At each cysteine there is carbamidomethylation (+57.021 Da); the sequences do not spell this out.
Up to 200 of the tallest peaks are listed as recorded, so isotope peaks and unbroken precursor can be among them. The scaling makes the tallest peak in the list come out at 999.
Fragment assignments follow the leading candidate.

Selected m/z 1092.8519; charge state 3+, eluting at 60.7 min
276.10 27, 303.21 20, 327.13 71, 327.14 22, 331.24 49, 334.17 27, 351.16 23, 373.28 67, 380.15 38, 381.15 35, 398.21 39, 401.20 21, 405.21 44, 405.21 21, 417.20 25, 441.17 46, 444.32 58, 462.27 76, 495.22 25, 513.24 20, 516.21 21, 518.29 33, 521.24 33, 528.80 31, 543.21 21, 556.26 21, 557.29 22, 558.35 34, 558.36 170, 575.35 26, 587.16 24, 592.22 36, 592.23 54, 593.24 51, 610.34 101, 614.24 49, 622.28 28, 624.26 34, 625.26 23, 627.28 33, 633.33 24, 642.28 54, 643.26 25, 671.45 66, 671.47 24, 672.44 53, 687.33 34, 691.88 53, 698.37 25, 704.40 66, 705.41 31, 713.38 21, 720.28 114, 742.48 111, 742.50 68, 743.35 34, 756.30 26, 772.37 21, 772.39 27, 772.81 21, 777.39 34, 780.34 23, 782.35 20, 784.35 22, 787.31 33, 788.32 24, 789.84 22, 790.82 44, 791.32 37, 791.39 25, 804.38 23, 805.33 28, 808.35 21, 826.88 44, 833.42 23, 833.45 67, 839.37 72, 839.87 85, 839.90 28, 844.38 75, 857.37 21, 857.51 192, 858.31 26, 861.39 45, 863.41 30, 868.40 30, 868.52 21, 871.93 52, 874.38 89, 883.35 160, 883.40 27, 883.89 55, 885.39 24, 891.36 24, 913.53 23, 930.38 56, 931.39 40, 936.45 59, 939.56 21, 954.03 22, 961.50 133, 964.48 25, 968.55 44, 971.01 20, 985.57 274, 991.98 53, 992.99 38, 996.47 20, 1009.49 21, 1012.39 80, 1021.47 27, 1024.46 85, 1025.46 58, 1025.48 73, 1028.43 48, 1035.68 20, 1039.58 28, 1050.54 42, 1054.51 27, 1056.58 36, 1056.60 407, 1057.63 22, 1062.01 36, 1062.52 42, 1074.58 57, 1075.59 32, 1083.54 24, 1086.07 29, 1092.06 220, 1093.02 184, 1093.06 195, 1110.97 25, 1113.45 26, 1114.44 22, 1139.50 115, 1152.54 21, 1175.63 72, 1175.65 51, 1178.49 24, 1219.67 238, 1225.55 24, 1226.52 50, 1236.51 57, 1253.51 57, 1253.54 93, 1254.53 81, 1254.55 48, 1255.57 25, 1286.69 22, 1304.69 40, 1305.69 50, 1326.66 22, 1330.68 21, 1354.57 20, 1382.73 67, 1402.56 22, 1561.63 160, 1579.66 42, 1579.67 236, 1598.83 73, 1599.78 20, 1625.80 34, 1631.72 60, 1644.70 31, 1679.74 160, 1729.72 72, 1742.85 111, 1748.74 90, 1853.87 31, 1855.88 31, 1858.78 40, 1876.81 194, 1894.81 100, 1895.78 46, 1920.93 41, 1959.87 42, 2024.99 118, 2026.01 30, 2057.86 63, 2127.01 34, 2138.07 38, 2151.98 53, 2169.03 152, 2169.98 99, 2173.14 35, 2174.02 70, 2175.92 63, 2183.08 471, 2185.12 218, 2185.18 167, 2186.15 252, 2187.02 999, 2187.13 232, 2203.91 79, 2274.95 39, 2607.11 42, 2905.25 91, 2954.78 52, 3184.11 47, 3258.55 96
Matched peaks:
mz,ion
373.28,y3 +LIK
444.32,y4 +A
558.36,y5 +N
671.45,y6 +L
742.48,y7 +A
857.51,y8 +D
985.57,y9 +Q
1056.60,y10 +A
528.80,y10^2+
1219.67,y11 +Y
610.34,y11^2+
1382.73,y12 +Y
691.88,y12^2+
1598.83,y14 +SE
2138.07,y19
334.17,b3 +YIG
405.21,b4 +A
518.29,b5 +I
633.33,b6 +D
861.39,b8 +NN
1024.46,b9 +Y
1139.50,b10 +D
1253.54,b11 +N
1579.67,b14 +PND
1894.81,b17 +VSE
2057.86,b18 +Y
968.55,y9-NH3
1039.58,y10-NH3
791.39,y14-NH3^2+
844.38,b8-NH3
1236.51,b11-NH3
1561.63,b14-H2O
1748.74,b16-NH3
1876.81,b17-H2O
2203.91,b19-NH3
2274.95,b20-NH3
1225.55,a11
327.13,DNP internal
380.15,SEY internal
441.17,DNPN internal
543.21,SEYY internal
642.28,PNDVSE internal
672.44,y6 isotope
1025.48,b9 isotope
1254.55,b11 isotope
Top candidate: YIGAIDNNYDNPNDVSEYYAQDALNALIK [0.99]
Precursor mass error: +2.4 ppm
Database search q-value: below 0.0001
Neutral mass: 3275.534 Da
Residues the ladder does not order: Y1-G3, P12-D14, S16-E17, L27-K29

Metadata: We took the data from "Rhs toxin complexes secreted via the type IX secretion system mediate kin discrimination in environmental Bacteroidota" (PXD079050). Sample: Chryseobacterium nematophagum. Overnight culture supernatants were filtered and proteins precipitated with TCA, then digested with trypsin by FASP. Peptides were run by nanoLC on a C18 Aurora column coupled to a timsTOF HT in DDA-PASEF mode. Digested with trypsin. Acquisition instrument: timsTOF HT.